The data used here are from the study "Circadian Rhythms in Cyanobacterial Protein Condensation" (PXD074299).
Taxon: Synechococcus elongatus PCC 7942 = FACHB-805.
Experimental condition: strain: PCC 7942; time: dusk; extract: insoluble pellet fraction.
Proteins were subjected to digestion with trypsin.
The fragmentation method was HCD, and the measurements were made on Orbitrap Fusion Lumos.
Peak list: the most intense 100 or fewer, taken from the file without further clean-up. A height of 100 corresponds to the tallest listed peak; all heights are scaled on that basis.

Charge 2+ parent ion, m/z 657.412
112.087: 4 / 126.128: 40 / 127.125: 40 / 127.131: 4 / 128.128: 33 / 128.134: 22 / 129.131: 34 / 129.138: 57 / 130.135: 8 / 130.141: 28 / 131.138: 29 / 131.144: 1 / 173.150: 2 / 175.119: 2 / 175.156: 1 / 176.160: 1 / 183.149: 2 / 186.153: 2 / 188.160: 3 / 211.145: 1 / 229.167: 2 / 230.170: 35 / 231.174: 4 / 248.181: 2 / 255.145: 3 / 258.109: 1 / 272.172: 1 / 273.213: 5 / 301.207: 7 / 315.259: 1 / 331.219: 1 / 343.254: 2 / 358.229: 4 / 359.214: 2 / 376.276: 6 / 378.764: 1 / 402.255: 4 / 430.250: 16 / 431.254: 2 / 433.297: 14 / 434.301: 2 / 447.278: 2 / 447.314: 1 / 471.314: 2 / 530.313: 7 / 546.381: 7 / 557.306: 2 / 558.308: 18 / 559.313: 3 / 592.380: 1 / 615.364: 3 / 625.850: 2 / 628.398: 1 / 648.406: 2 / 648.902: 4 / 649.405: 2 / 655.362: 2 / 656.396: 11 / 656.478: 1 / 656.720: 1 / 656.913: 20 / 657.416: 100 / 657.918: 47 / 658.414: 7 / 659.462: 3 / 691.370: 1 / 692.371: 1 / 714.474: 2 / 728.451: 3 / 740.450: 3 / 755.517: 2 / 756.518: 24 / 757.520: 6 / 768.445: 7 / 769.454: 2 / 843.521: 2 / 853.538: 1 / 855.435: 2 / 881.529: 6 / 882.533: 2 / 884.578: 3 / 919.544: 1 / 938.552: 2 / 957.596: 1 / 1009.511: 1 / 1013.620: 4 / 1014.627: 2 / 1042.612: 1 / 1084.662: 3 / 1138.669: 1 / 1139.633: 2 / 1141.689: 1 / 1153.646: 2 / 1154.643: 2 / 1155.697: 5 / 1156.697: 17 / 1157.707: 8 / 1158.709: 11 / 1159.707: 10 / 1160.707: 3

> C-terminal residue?
Residue: lysine (K).

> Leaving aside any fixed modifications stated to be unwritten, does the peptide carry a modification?
Yes, this peptide has a TMT 6/10/11-plex tag on the N-terminus and a TMT 6/10/11-plex tag on K8.

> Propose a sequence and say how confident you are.
1. [+229.1629]-AEQPLIGK[+229.1629] [99%]

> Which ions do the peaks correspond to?
376.276: y1, 433.297: y2, 546.381: y3, 659.462: y4, 756.518: y5, 378.764: y5++, 884.578: y6, 1013.620: y7, 301.207: b1, 430.250: b2, 558.308: b3, 655.362: b4, 768.445: b5, 881.529: b6, 938.552: b7, 273.213: a1, 402.255: a2, 530.313: a3, 740.450: a5, 853.538: a6, 648.406: prec-H2O++, 648.902: prec-NH3++, 657.416: prec++, 183.149: int(PL-CO), 211.145: int(PL), 258.109: int(EQ), 230.170: intact tag, 126.128: reporter ion, 127.125: reporter ion, 127.131: reporter ion, 128.128: reporter ion, 128.134: reporter ion, 129.131: reporter ion, 129.138: reporter ion, 130.135: reporter ion, 130.141: reporter ion, 131.138: reporter ion, 131.144: reporter ion, 231.174: intact tag iso1, 431.254: b2 iso1, 434.301: y2 iso1, 559.313: b3 iso1, 649.405: prec-NH3++ iso1, 657.918: prec++ iso1, 658.414: prec++ iso2, 757.520: y5 iso1, 769.454: b5 iso1, 882.533: b6 iso1, 1014.627: y7 iso1

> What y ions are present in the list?
y1, y2, y3, y4, y5, y6 and y7.

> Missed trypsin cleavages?
It has none.

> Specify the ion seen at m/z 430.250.
You are looking at b2 at m/z 430.250, which corresponds to the first 2 residues (AE), charge 1+.